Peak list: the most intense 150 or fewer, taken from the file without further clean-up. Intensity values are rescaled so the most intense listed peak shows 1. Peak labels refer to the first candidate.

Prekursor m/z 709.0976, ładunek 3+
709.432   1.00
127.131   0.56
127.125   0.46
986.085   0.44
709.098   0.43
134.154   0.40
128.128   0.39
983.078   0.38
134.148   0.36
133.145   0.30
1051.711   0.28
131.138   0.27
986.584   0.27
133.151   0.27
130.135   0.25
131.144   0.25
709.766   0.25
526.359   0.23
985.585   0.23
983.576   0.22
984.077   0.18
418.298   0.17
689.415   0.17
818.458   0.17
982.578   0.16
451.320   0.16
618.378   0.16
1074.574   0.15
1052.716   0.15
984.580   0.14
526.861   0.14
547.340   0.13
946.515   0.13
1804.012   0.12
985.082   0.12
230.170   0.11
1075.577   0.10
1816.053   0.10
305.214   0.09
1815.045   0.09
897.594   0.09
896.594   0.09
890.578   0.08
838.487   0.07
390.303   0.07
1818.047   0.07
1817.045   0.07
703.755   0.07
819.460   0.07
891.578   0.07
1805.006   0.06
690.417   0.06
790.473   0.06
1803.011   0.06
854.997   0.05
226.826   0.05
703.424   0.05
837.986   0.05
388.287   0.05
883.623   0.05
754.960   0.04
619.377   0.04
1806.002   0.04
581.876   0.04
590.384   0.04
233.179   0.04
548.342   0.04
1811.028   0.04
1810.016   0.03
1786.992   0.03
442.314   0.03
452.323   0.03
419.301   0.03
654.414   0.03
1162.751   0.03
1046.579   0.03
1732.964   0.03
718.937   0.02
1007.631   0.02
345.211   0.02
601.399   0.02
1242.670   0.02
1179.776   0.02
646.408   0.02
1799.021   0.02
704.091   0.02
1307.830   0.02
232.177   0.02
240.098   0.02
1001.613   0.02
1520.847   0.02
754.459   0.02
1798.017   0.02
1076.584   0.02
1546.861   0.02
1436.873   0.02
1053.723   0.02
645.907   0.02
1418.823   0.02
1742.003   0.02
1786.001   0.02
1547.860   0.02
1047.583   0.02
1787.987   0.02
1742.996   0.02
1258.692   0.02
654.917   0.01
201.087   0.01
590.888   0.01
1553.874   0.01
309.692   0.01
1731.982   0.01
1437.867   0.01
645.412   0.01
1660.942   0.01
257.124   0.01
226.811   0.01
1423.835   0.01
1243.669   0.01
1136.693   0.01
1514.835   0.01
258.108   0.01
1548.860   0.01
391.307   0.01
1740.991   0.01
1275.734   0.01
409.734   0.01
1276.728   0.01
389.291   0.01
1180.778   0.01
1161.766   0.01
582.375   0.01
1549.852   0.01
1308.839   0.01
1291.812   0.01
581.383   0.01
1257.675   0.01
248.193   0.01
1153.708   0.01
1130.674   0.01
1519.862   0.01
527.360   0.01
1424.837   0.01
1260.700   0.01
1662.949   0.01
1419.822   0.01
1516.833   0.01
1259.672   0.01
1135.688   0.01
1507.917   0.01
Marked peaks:
mz,ion
451.320,y1+ +K(+304.21)
883.623,y2+ +K(+304.21)
442.314,y2++
1051.711,y4+ +PA
526.359,y4++
1179.776,y5+ +Q
590.384,y5++
1307.830,y6+ +Q
654.414,y6++
1436.873,y7+ +E
718.937,y7++
1507.917,y8+ +A
754.459,y8++
418.298,b1+ +(+304.21)-I
547.340,b2+ +E
618.378,b3+ +A
689.415,b4+ +A
818.458,b5+ +E
946.515,b6+ +Q
1074.574,b7+ +Q
1242.670,b9+ +PA
837.986,b10++ +K(+304.21)
1162.751,y5-NH3+
581.876,y5-NH3++
645.907,y6-NH3++
390.303,a1+
1046.579,a7+
703.424,precursor-NH3+++
709.098,precursor+++
201.087,internal EA
240.098,internal EQ-H2O
257.124,internal QQ
258.108,internal EQ
601.399,internal PAK(+304.21)
305.214,cleaved tag
127.125,tag reporter
127.131,tag reporter
128.128,tag reporter
130.135,tag reporter
131.138,tag reporter
131.144,tag reporter
133.145,tag reporter
133.151,tag reporter
134.148,tag reporter
134.154,tag reporter
391.307,a1+ iso1
419.301,b1+ iso1
452.323,y1+ iso1
526.861,y4++ iso1
527.360,y4++ iso2
548.342,b2+ iso1
582.375,y5-NH3++ iso1
590.888,y5++ iso1
619.377,b3+ iso1
646.408,y6-NH3++ iso1
654.917,y6++ iso1
690.417,b4+ iso1
703.755,precursor-NH3+++ iso1
704.091,precursor-NH3+++ iso2
709.432,precursor+++ iso1
709.766,precursor+++ iso2
819.460,b5+ iso1
838.487,b10++ iso1
1047.583,a7+ iso1
1052.716,y4+ iso1
1053.723,y4+ iso2
1075.577,b7+ iso1
1076.584,b7+ iso2
1180.778,y5+ iso1
1243.669,b9+ iso1
1308.839,y6+ iso1
1437.867,y7+ iso1
Best candidate: (+304.21)-IEAAEQQPAK(+304.21)K(+304.21) (high)
Modifications: a TMTpro tag on the N-terminus, a TMTpro tag on K10 and a TMTpro tag on K11; Elemental formula: C76[13C]21H164N18[15N]6O27; Monoisotopic mass: 2124.2724 Da; Precursor mass error: -0.7 ppm; Share of listed intensity explained: 67%; Bonds covered: 9 of 10; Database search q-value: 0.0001; Source protein: ATP synthase epsilon chain (atpC, Q6MGM8); Species: Bdellovibrio bacteriovorus; Observed mass: 2124.271 Da; Order not fixed by the main ion series: P8-A9

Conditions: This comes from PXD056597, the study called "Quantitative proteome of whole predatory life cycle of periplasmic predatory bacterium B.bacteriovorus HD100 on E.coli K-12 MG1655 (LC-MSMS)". organism=Bdellovibrio bacteriovorus HD100. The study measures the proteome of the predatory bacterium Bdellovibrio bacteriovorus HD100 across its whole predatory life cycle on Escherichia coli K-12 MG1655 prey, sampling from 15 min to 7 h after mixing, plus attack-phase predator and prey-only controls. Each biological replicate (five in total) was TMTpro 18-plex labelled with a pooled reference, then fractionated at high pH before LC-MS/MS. Recorded for this sample: strain: HD100 and K-12 MG1655; material: cell pellet; genotype: wild type; medium: Ca/HEPES buffer. Enzyme: trypsin. Data acquired on Orbitrap Fusion Lumos.